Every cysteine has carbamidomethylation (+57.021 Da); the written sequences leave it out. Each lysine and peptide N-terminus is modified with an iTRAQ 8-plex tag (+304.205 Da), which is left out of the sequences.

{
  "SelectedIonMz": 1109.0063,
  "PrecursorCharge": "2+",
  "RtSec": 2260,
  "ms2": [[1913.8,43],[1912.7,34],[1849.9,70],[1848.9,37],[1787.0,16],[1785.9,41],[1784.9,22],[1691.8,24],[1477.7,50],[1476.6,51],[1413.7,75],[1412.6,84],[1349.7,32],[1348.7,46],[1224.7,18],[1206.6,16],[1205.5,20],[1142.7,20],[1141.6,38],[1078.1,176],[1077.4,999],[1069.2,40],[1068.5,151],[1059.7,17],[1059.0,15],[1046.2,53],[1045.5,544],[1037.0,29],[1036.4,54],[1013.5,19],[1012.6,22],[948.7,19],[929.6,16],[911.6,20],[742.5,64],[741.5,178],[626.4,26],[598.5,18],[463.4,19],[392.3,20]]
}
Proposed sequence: SAYDSTM[+15.9949]ETM[+15.9949]NYAQIR (highly likely)
Chemical formula: C85[13C]7H145N24[15N]O34S2 | Calculated monoisotopic mass: 2216.0032 Da | Share of listed intensity explained: 20% | Bonds covered: 7 of 15 | From protein: ATP-citrate synthase (Acly, P16638) | Location: 576-591 | Stretches of unproven order: S5-T6, T9-R16
Explained peaks: 741.5 -> b(4), 742.5 -> b(4) iso1, 1476.6 -> y(12), 1477.7 -> y(12) iso1, 1913.8 -> b(14)-NH3 iso1, 1141.6 -> y(9), 1912.7 -> b(14)-NH3, 626.4 -> b(3), 1784.9 -> b(13)-NH3, 1012.6 -> y(8), 1205.5 -> b(8), 1142.7 -> y(9) iso1, 392.3 -> b(1), 463.4 -> b(2), 598.5 -> a(3), 929.6 -> b(6), 1206.6 -> b(8) iso1

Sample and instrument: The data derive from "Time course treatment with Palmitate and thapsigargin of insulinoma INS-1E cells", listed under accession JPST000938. Species: Rattus rattus. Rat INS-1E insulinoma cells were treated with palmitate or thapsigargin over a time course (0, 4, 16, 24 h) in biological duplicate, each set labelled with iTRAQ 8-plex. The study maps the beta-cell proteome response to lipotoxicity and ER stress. The sample: material: INS-1E insulinoma cells; strain: INS-1E. The digestion used trypsin. Spectra were acquired by CID fragmentation; the instrument was LTQ Orbitrap Velos. Fragment m/z values are accurate only to about 0.5.